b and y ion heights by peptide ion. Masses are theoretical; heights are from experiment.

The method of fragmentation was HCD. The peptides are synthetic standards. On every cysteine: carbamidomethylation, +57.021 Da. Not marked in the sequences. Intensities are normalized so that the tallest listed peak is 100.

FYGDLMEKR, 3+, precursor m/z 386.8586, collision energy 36
175.119 [82] "y1";
282.152 [8] "y4++";
303.214 [71] "y2";
311.139 [1] "b2";
338.694 [15] "y5++";
396.208 [2] "y6++";
424.718 [5] "y7++";
432.257 [58] "y3";
483.187 [1] "b4";
563.297 [100] "y4";
676.381 [48] "y5";
791.408 [15] "y6";
848.429 [37] "y7"

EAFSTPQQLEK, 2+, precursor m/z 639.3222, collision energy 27
147.113 [5] "y1";
201.087 [22] "b2";
276.155 [4] "y2";
348.155 [7] "b3";
371.708 [8] "y6++";
389.239 [4] "y3";
422.232 [6] "y7++";
435.187 [2] "b4";
465.748 [1] "y8++";
517.298 [5] "y4";
536.235 [1] "b5";
539.282 [5] "y9++";
574.801 [1] "y10++";
645.357 [3] "y5";
742.409 [100] "y6";
843.457 [26] "y7";
889.405 [1] "b8";
930.489 [41] "y8";
1002.489 [1] "b9";
1077.557 [17] "y9";
1148.595 [1] "y10"

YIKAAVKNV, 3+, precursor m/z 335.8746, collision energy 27
118.086 [21] "y1";
203.128 [2] "b3++";
230.150 [4] "y4++";
232.129 [32] "y2";
238.647 [4] "b4++";
265.668 [2] "y5++";
274.166 [4] "b5++";
277.155 [17] "b2";
301.187 [4] "y6++";
360.224 [100] "y3";
365.235 [85] "y7++";
387.747 [3] "b7++";
405.250 [5] "b3";
421.777 [56] "y8++";
444.769 [12] "b8++";
459.293 [30] "y4";
476.287 [24] "b4";
530.330 [22] "y5";
547.324 [27] "b5";
601.367 [78] "y6";
646.392 [12] "b6";
729.462 [13] "y7";
774.487 [4] "b7"

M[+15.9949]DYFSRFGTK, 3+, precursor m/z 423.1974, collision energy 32
147.113 [55] "y1";
248.160 [10] "y2";
263.070 [11] "b2";
304.679 [4] "y5++";
305.182 [10] "y3";
348.195 [46] "y6++";
421.730 [100] "y7++";
426.133 [3] "b3";
452.250 [12] "y4";
503.261 [26] "y8++";
560.775 [12] "y9++";
608.352 [7] "y5";
695.383 [46] "y6";
842.452 [32] "y7"

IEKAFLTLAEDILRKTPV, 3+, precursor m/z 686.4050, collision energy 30
118.086 [1] "y1";
215.139 [100] "y2";
243.134 [21] "b2";
316.187 [9] "y3";
371.229 [7] "b3";
402.237 [1] "b7++";
413.779 [7] "y7++";
442.266 [16] "b4";
444.282 [3] "y4";
471.293 [4] "y8++";
494.297 [2] "b9++";
535.814 [3] "y9++";
571.332 [10] "y10++";
589.334 [7] "b5";
616.332 [2] "b11++";
627.874 [7] "y11++";
678.398 [19] "y12++";
702.419 [6] "b6";
713.467 [8] "y6";
734.940 [15] "y13++";
803.466 [5] "b7";
807.467 [1] "b14++";
808.475 [29] "y14++";
826.551 [5] "y7";
843.993 [44] "y15++";
871.514 [5] "b15++";
908.041 [38] "y16++";
916.550 [2] "b8";
922.038 [13] "b16++";
941.578 [9] "y8";
972.562 [10] "y17++";
987.587 [1] "b9";
1070.620 [8] "y9";
1141.658 [12] "y10";
1231.657 [2] "b11";
1254.742 [5] "y11";
1355.789 [3] "y12"

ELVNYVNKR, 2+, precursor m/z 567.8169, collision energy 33
175.119 [17] "y1";
243.134 [48] "b2";
303.214 [4] "y2";
340.198 [5] "y5++";
342.202 [5] "b3";
397.219 [17] "y6++";
417.257 [19] "y3";
446.754 [24] "y7++";
456.245 [2] "b4";
503.296 [8] "y8++";
516.325 [34] "y4";
619.309 [2] "b5";
679.389 [43] "y5";
793.432 [100] "y6";
892.500 [54] "y7";
1005.584 [1] "y8"

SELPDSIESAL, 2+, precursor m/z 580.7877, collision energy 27
132.102 [80] "y1";
419.214 [36] "y4";
532.298 [44] "y5";
629.278 [100] "b6";
742.362 [76] "b7";
1029.474 [54] "b10"